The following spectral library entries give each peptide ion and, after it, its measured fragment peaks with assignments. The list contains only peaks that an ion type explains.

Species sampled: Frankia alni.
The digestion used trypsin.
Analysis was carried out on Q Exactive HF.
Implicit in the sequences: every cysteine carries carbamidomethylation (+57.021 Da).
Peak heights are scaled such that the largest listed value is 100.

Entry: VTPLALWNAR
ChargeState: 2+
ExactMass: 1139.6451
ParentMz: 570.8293
peakList:
- [86.10, 84, "immonium L/I"]
- [157.13, 5, "int(LA-CO)"]
- [159.09, 5, "immonium W"]
- [173.13, 32, "a2"]
- [175.12, 17, "y1"]
- [183.11, 2, "b2-H2O"]
- [183.15, 71, "int(PL-CO)"]
- [185.13, 3, "int(LA)"]
- [201.12, 29, "b2"]
- [211.14, 44, "int(PL)"]
- [246.16, 2, "y2"]
- [280.16, 2, "b3-H2O"]
- [282.18, 31, "int(PLA)"]
- [312.19, 2, "int(TPL)"]
- [360.20, 9, "y3"]
- [395.26, 5, "int(PLAL)"]
- [470.77, 50, "y8(2+)"]
- [546.28, 35, "y4"]
- [659.36, 34, "y5"]
- [730.40, 100, "y6"]
- [843.48, 30, "y7"]
- [940.54, 48, "y8"]
Reliability: near certain